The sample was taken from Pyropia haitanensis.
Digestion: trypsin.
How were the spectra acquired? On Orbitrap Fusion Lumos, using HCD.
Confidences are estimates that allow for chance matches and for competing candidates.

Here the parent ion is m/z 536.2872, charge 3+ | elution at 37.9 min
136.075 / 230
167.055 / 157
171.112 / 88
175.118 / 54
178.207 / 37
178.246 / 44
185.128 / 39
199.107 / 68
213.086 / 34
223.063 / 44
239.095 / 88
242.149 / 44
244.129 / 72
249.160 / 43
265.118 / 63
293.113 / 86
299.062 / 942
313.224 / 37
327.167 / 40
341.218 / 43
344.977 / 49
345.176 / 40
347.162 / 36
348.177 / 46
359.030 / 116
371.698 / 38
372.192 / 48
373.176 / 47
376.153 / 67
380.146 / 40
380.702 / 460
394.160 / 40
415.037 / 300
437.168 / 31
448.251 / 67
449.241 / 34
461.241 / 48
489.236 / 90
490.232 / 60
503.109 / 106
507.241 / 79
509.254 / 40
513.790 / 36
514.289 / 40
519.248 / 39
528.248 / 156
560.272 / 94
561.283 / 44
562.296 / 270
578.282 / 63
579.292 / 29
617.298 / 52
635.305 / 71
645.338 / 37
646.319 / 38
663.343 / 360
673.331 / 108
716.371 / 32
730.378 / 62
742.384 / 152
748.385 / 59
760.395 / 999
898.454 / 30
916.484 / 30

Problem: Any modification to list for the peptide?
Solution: No reportable modification.

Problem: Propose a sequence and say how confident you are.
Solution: ETYIALGVPTNSSVR
Probability correct: 99%

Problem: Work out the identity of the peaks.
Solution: 136.075 [imm(Y)]; 171.112 [int LG]; 175.118 [y1+]; 185.128 [int IA]; 199.107 [int PT]; 213.086 [b2-H2O+]; 242.149 [int ALG]; 265.118 [int TY]; 341.218 [int ALGV]; 371.698 [y7-H2O++]; 372.192 [y7-NH3++]; 376.153 [b3-H2O+]; 380.702 [y7++]; 394.160 [b3+]; 448.251 [y4+]; 449.241 [int TYIA]; 489.236 [b4-H2O+]; 507.241 [b4+]; 560.272 [b5-H2O+]; 562.296 [y5+]; 578.282 [b5+]; 645.338 [y6-H2O+]; 646.319 [y6-NH3+]; 663.343 [y6+]; 730.378 [b7-H2O+]; 742.384 [y7-H2O+]; 748.385 [b7+]; 760.395 [y7+]; 916.484 [y9+]

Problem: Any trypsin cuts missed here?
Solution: No.